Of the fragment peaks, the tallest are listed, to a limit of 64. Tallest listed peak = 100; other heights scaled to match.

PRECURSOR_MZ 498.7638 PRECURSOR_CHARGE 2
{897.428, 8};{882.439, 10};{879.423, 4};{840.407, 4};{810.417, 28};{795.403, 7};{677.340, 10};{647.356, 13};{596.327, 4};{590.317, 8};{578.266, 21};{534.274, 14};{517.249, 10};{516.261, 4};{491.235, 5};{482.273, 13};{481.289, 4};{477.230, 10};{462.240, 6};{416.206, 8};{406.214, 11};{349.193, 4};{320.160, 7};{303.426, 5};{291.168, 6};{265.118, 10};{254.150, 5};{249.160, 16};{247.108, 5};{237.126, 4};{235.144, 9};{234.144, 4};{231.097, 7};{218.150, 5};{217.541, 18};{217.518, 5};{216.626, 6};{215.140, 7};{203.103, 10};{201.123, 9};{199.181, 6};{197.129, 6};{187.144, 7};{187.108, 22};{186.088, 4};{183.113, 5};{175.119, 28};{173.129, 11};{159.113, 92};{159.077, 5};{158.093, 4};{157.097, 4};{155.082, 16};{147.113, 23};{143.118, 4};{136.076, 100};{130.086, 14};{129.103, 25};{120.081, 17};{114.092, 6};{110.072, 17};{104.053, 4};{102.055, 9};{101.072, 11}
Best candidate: SVYIQGMAK
Confidence: 99%
Could also be: nothing close
Modified residues: none
Formula: C44H73N11O13S
Mass error: +2.0 ppm
Bonds covered: 7 of 8
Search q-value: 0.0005
Protein match: Galectin-4 (Lgals4, Q8K419)
Location: 32-40
Species: Mus musculus
Measured neutral mass: 995.513 Da
Peak labels:
147.11  y1
218.15  y2
349.19  y3
406.21  y4
534.27  y5
647.36  y6
810.42  y7
187.11  b2
129.10  y1-H2O
130.09  y1-NH3
201.12  y2-NH3
517.25  y5-NH3
159.11  a2
158.09  int QG-CO
186.09  int QG
101.07  immonium Q
104.05  immonium M
136.08  immonium Y

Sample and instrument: The study covers Homo sapiens and Mus musculus. Stool lysed in 5% SDS, S-trap tryptic digestion, Oasis HLB cleanup; nanoUPLC HSS T3 C18, 155 min gradient; Q Exactive HF-X data-dependent Top10 label-free acquisition. Protease for the digest: trypsin. The peptide ions were fragmented by HCD.